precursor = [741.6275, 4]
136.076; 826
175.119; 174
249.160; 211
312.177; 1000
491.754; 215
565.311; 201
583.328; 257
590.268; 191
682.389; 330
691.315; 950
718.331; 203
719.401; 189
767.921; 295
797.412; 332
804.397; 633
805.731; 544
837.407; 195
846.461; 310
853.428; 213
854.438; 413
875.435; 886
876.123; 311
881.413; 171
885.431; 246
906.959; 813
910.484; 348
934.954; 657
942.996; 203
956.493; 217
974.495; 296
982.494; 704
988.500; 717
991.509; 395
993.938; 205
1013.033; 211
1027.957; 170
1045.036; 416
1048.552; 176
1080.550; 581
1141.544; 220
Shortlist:
* ERPVTVN[Deamidated]GQIVSRPMM[Oxidation]YLALTYDHR - 65%
* ERPVTVN[Deamidated]GQIVSRPM[Oxidation]MYLALTYDHR - 35%
The peaks do not settle the modification site.
From protein: Dihydrolipoyllysine-residue succinyltransferase component of 2-oxoglutarate dehydrogenase complex, mitochondrial (KGD2, P19262) | Protein positions: 412-436 | Species: Saccharomyces cerevisiae
Peaks accounted for under the best match: 312.177 is y2 | 691.315 is y5 | 875.435 is y7 | 136.076 is immonium Y | 906.959 is b16^2+ | 988.500 is b17^2+ | 982.494 is b9 | 934.954 is y15^2+ | 804.397 is y6 | 1080.550 is b19^2+ | 1045.036 is b18^2+ | 854.438 is b8 | 991.509 is y16^2+ | 797.412 is b7 | 682.389 is b6 | 767.921 is b14^2+ | 583.328 is b5 | 885.431 is y14^2+ | 1141.544 is y19^2+ | 491.754 is b9^2+ | 853.428 is y14-CH4SO^2+ | 565.311 is b5-H2O | 837.407 is b8-NH3 | 590.268 is y4 | 719.401 is b13^2+ | 175.119 is y1

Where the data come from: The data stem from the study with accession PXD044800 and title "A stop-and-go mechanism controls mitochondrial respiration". Sample: Saccharomyces cerevisiae. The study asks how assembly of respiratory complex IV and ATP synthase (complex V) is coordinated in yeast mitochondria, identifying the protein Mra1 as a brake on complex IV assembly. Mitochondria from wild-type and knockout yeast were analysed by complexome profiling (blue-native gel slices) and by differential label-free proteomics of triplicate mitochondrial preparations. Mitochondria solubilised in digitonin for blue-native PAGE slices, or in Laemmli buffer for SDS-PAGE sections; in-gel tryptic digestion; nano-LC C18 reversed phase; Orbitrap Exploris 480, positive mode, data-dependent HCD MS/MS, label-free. The sample: material: mitochondria. Digestion protease: trypsin. These spectra were measured on Orbitrap Exploris 480.